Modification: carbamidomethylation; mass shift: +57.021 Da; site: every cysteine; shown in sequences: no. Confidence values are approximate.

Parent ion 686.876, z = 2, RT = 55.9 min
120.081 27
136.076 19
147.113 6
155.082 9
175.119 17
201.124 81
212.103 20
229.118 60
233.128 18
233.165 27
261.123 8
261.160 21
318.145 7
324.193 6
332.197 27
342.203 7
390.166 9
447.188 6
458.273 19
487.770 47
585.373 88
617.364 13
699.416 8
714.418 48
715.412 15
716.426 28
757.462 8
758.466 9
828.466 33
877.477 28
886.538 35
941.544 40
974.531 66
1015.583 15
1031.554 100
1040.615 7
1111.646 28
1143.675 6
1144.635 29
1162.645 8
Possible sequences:
#1 EVLGPYEPLLSR, probability 99%
Chemical formula: C63H101N15O19 | Intensity explained: 62% | Source protein: Reticulophagy regulator 3 (RETREG3, Q86VR2) | Position in protein: 44-55 | Species: Homo sapiens | Observed mass: 1371.737 Da
Assigned peaks:
136.076 → immonium Y
155.082 → int. GP
175.119 → y1
201.124 → a2
229.118 → b2
233.128 → int. PY-CO
261.123 → int. PY
318.145 → int. GPY
324.193 → b3-H2O
342.203 → b3
390.166 → int. PYE
447.188 → int. GPYE
487.770 → y8++
585.373 → y5
714.418 → y6
877.477 → y7
974.531 → y8
1031.554 → y9
1144.635 → y10

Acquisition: Organism(s): Homo sapiens. The fragments were produced by HCD.